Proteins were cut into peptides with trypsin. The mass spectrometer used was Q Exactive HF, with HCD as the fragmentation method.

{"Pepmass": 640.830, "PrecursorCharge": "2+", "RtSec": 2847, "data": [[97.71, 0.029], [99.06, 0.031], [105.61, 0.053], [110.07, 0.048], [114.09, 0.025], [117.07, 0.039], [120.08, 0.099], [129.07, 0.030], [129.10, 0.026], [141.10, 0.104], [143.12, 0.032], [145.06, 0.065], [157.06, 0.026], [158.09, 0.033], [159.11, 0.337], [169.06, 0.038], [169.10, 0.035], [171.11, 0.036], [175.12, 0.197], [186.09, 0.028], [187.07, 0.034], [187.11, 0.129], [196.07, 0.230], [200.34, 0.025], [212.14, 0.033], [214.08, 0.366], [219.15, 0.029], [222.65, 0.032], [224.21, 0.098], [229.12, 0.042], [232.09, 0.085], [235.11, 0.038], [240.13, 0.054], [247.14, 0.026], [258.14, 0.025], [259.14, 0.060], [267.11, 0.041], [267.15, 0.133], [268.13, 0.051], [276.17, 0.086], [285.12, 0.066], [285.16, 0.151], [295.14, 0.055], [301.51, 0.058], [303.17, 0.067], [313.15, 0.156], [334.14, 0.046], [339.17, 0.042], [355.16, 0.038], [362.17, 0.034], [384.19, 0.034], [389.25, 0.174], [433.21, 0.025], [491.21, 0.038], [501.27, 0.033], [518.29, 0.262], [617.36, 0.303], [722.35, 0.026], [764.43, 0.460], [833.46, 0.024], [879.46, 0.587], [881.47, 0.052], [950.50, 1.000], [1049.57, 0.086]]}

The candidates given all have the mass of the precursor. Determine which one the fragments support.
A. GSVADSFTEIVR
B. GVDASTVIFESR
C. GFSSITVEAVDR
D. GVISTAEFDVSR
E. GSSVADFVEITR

E, i.e. GSSVADFVEITR. Matched ions (b and y): 4 for A, 1 for B, 1 for C, 1 for D and 11 for E.

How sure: 0.99
Peak assignments:
117.07 → a2
120.08 → imm F
143.12 → internal VA-CO
145.06 → b2
158.09 → y1-NH3
159.11 → internal SV-CO
169.10 → internal SV-H2O
171.11 → internal VA
175.12 → y1
187.07 → internal AD
187.11 → internal SV
214.08 → b3-H2O
219.15 → internal FV-CO
229.12 → internal VE
232.09 → b3
240.13 → internal SVA-H2O
247.14 → internal FV
258.14 → internal SVA
259.14 → y2-NH3
276.17 → y2
313.15 → b4-H2O
334.14 → internal ADF
362.17 → internal DFV
384.19 → b5-H2O
389.25 → y3
433.21 → internal VADF
491.21 → internal DFVE
501.27 → y4-NH3
518.29 → y4
617.36 → y5
764.43 → y6
879.46 → y7
950.50 → y8
1049.57 → y9